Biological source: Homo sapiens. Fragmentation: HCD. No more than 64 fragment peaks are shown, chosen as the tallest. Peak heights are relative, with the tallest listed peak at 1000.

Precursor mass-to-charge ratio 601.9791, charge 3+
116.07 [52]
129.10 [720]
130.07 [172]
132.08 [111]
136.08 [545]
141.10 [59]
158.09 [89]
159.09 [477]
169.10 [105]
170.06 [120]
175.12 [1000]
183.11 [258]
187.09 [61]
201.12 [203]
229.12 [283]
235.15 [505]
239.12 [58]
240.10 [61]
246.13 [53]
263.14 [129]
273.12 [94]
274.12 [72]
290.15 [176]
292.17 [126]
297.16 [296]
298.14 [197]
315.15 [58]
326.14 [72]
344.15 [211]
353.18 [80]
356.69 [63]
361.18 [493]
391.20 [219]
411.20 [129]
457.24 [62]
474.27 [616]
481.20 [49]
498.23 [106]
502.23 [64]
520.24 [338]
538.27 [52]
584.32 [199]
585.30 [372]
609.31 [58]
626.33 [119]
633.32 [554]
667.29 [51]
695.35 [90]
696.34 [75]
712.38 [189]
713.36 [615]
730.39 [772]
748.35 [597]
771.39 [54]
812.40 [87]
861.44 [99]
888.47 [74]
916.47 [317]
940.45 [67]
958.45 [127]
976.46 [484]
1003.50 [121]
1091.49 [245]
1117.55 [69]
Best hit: VYKPAQNSWQQLADR - near certain, 99%
Mods: none | Precursor mass error: +5.0 ppm | Explained intensity: 57% | Backbone bonds with an ion: 9 of 14 | Precursor neutral mass: 1802.915 Da
Marked peaks: 175.12 = y1; 290.15 = y2; 361.18 = y3; 474.27 = y4; 730.39 = y6; 916.47 = y7; 1003.50 = y8; 1117.55 = y9; 771.39 = y13++; 263.14 = b2; 888.47 = b8; 158.09 = y1-NH3; 273.12 = y2-NH3; 457.24 = y4-NH3; 584.32 = y5-H2O; 585.30 = y5-NH3; 712.38 = y6-H2O; 713.36 = y6-NH3; 356.69 = y6-H2O++; 235.15 = a2; 141.10 = PA-CO internal; 169.10 = PA internal; 246.13 = SW-CO internal; 274.12 = SW internal; 292.17 = YK internal; 297.16 = PAQ internal; 315.15 = WQ internal; 411.20 = PAQN internal; 498.23 = PAQNS internal; 136.08 = imm Y; 159.09 = imm W